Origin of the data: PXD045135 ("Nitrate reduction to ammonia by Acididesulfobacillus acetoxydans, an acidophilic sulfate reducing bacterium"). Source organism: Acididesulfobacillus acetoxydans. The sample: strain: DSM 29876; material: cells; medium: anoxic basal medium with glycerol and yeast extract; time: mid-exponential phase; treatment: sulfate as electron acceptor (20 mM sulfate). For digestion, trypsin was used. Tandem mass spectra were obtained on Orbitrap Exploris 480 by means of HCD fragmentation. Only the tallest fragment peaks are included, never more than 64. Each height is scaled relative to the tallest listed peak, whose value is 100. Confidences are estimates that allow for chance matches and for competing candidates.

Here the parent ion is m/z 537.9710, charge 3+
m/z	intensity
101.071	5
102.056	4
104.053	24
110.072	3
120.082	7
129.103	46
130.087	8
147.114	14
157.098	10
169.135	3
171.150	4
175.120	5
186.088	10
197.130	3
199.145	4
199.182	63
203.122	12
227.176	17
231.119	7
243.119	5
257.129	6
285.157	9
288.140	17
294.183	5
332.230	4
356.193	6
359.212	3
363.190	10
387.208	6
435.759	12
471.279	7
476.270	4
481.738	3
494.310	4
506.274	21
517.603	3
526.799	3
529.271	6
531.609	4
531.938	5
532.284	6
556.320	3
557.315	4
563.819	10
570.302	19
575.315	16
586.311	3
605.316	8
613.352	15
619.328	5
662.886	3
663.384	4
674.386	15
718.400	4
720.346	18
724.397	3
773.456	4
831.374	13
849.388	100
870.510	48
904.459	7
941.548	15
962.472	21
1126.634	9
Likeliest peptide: GVMVVGQAPVVGADGKK (confidence 99%)
Modifications: none; Error: +6.0 ppm; Share of listed intensity explained: 48%; Bond coverage: 11 of 16; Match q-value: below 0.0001; Protein's organism: Acididesulfobacillus acetoxydans
Fragment matches: y1+ (147.114); y3+ (332.230); y6+ (575.315); y7+ (674.386); y8+ (773.456); y9+ (870.510); y9++ (435.759); y10+ (941.548); y10++ (471.279); y12+ (1126.634); y12++ (563.819); y13++ (613.352); y14++ (662.886); b2+ (157.098); b3+ (288.140); b4+ (387.208); y1-NH3+ (130.087); b16-H2O++ (724.397); a2+ (129.103); a4+ (359.212); int. PV-CO (169.135); int. VV-CO (171.150); int. GQ (186.088); int. PV (197.130); int. VV (199.145); int. VM-CO (203.122); int. VM (231.119); int. VGQ (285.157); int. VGQA (356.193); Q immonium (101.071); M immonium (104.053); y14++ iso1 (663.384)